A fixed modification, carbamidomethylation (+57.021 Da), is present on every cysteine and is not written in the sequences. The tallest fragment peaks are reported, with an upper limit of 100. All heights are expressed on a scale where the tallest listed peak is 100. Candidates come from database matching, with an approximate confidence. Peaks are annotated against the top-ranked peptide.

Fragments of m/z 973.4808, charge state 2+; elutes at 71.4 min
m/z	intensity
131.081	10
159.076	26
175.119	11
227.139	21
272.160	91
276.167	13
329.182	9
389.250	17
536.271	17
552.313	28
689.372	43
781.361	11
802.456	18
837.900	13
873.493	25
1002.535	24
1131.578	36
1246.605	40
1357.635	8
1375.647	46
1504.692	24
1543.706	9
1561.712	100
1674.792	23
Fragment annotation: a2 (131.081); b2 (159.076); y1 (175.119); b3 (272.160); y2 (276.167); y3 (389.250); y4 (552.313); y5 (689.372); y13 2+ (781.361); y6 (802.456); y14 2+ (837.900); y7 (873.493); y8 (1002.535); y9 (1131.578); y10 (1246.605); y11-H2O (1357.635); y11 (1375.647); y12 (1504.692); y13-H2O (1543.706); y13 (1561.712); y14 (1674.792)
Interpretation: SALLGEEDEEALHYLTR
Chance of being right: 0.99
Other contenders: none in contention
PTMs: none
Calculated monoisotopic mass: 1944.9429 Da
Explained intensity: 93%
Cleavages seen: 15 of 16
Protein: Protein SET (SET, Q01105)
Location: 106-122
Taxon: Homo sapiens
Stretches of unproven order: S1-A2

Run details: Taxonomy: Homo sapiens. The sample: clinical group: histologically normal; time: adult; material: B cells; extract: basic reversed-phase peptide fractionation; method: basic reversed-phase fractionation, LTQ Orbitrap Elite; fraction: 05. Which fragmentation method? HCD.